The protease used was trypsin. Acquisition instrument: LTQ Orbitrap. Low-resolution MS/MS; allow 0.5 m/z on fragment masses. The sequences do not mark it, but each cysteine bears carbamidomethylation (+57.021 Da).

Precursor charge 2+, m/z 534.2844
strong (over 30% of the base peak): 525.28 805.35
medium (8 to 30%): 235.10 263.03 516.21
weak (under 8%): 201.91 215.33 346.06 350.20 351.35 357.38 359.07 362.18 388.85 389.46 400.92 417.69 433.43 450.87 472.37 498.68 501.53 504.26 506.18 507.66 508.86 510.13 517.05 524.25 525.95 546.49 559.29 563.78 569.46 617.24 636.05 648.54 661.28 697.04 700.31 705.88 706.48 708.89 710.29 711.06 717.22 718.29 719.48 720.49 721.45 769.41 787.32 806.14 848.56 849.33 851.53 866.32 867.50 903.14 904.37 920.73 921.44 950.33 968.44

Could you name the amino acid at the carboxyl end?
K (lysine).

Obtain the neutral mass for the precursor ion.
In daltons, 1066.554, from (m/z − 1.00728) × 2.

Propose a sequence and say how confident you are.
VYSTIDLEK [firm, 99%]

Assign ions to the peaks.
- a2, 235.10
- b2, 263.03
- b3, 350.20
- y4, 504.26
- p-H2O 2+, 525.28
- y5, 617.24
- b6-H2O, 661.28
- y7-H2O, 787.32
- y7, 805.35
- y8, 968.44

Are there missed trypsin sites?
Missed sites: 0.

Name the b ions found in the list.
b2 and b3.

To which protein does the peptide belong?
Phospholipase D alpha 1 (PLD1, Q43007), residues 54 to 62 (shared; other genes: 2).